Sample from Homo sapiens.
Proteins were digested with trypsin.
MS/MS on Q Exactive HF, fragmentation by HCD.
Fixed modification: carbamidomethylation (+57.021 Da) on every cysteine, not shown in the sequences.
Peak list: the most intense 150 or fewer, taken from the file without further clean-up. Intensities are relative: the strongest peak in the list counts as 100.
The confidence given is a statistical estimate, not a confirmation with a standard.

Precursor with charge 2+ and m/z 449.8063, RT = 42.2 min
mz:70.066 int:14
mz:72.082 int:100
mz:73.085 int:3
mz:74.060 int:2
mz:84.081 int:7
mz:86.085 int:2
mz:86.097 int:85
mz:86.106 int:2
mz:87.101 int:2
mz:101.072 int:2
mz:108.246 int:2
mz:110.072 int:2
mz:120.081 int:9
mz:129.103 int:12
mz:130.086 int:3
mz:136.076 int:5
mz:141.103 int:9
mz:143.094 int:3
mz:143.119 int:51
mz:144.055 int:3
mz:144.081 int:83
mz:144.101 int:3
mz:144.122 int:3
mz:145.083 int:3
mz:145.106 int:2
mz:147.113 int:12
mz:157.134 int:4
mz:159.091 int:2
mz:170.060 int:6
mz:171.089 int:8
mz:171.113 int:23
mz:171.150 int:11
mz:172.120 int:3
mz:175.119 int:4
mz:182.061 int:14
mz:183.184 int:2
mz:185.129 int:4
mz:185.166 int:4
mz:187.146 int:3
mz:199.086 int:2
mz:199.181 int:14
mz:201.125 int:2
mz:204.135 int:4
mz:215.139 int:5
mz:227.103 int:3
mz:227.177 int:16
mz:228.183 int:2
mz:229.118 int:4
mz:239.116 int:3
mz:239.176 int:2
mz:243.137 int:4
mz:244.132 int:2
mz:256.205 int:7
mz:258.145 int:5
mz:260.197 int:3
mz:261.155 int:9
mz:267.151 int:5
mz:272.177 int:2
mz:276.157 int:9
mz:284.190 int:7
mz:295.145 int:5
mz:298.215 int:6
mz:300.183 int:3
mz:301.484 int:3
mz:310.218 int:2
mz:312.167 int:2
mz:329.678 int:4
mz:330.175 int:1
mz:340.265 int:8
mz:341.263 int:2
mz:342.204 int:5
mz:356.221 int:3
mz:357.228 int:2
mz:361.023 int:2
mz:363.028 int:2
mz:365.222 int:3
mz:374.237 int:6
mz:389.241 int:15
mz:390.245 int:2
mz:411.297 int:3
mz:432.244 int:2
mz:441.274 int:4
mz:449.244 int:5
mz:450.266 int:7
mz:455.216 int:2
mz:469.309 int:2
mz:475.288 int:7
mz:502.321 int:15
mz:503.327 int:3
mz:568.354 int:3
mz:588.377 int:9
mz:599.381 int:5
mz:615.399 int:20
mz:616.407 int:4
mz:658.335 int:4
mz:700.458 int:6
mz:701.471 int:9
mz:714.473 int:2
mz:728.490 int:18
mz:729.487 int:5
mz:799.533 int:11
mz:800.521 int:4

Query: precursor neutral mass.
897.598 Da, found by subtracting 1.00728 from the m/z and multiplying the difference by 2.

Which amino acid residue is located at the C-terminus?
K = lysine.

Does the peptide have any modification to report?
None to report.

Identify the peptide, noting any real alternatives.
VALLLLEK
Match confidence: 0.90

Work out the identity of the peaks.
147.11	y1
276.16	y2
389.24	y3
502.32	y4
615.40	y5
728.49	y6
799.53	y7
171.11	b2
129.10	y1-H2O
130.09	y1-NH3
258.15	y2-H2O
143.12	a2
256.21	a3
157.13	internal AL-CO
185.13	internal AL
199.18	internal LL-CO
227.18	internal LL
298.22	internal ALL
356.22	internal LLE
411.30	internal ALLL
72.08	imm(V)
84.08	imm(K-NH3)
86.10	imm(L/I)
73.09	imm(V) M+1
87.10	imm(L/I) M+1
390.25	y3 M+1
503.33	y4 M+1
616.41	y5 M+1
729.49	y6 M+1

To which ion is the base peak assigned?
Assignment for m/z 72.082: imm(V), i.e. the immonium ion of valine.

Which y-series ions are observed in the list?
y1, y2, y3, y4, y5, y6 and y7.

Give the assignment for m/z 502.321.
Peak at m/z 502.321, assigned y4: the last 4 residues (LLEK), charge 1+.